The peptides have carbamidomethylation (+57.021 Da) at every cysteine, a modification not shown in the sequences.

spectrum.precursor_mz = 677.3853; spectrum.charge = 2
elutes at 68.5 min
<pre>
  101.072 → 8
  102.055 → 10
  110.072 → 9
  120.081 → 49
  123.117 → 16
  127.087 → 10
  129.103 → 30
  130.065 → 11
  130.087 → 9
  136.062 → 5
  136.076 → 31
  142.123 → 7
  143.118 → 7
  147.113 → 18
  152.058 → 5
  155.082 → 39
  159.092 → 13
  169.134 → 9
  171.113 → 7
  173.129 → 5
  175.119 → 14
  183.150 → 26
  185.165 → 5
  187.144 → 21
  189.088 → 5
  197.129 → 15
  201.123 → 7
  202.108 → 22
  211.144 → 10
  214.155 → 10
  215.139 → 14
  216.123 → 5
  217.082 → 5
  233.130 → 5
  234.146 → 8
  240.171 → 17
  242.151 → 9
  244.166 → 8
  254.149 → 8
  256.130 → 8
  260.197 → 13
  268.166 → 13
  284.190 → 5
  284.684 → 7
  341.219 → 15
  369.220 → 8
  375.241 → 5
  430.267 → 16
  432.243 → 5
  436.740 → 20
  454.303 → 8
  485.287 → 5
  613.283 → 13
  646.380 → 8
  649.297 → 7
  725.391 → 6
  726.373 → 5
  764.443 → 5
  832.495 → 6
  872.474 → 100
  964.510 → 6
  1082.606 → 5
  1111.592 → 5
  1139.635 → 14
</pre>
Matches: {"LTGPIPETLGDLK": "99%"}
Formula: C61H104N14O20
Theoretical neutral mass: 1352.7551 Da
Intensity explained: 41%
Source protein: Leucine Rich Repeat Protein (Esi_0106_0039, D7FH88)
Organism: Ectocarpus siliculosus
Precursor neutral mass: 1352.756 Da
Matched peaks: 102.055 -> imm. E | 129.103 -> y1-H2O | 130.087 -> y1-NH3 | 147.113 -> y1 | 187.144 -> a2 | 197.129 -> b2-H2O | 215.139 -> b2 | 244.166 -> a3 | 254.149 -> b3-H2O | 256.130 -> int(TGP) | 260.197 -> y2 | 268.166 -> int(GPI) | 432.243 -> y4 | 436.740 -> y8++ | 613.283 -> int(PETLGD) | 646.380 -> y6 | 872.474 -> y8 | 1082.606 -> y10 | 1139.635 -> y11

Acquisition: Species of origin: Ectocarpus siliculosus. Sample details: strain: Ec32; material: histones from isolated nuclei; extract: acid-extracted histones, SDS-PAGE gel band, protease digest. The digesting enzyme was trypsin. Instrument used: Q Exactive HF-X. Fragmentation used: HCD.